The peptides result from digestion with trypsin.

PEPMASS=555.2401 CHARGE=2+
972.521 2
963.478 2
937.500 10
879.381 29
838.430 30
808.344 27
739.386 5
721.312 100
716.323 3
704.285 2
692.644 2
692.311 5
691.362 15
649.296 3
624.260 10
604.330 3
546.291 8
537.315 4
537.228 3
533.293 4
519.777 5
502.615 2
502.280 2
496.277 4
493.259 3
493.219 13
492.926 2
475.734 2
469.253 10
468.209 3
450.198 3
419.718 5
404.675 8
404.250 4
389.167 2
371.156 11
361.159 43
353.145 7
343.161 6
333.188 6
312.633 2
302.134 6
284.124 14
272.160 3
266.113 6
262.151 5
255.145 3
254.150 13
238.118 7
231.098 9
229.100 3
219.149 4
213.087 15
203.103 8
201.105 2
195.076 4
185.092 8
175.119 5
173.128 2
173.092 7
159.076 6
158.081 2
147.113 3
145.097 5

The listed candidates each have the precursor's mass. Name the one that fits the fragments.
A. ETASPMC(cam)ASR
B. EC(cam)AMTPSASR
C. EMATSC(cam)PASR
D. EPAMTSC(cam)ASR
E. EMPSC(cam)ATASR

Pick A, ETASPMC(cam)ASR. Counting the matched b and y ions gives 14 for A, 3 for B, 3 for C, 4 for D and 3 for E.

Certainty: secure, 99%
Peak identities:
| m/z | ion |
|---|---|
| 145.097 | internal TA-CO |
| 159.076 | internal AS |
| 173.092 | internal TA |
| 175.119 | y1 |
| 185.092 | internal SP |
| 201.105 | internal PM-CO |
| 203.103 | a2 |
| 213.087 | b2-H2O |
| 229.100 | internal PM |
| 231.098 | b2 |
| 262.151 | y2 |
| 284.124 | b3-H2O |
| 302.134 | b3 |
| 312.633 | y5^2 |
| 333.188 | y3 |
| 361.159 | y6^2 |
| 371.156 | b4-H2O |
| 389.167 | b4 |
| 404.675 | y7^2 |
| 468.209 | b5-H2O |
| 493.219 | y4 |
| 624.260 | y5 |
| 704.285 | y6-NH3 |
| 721.312 | y6 |
| 808.344 | y7 |
| 879.381 | y8 |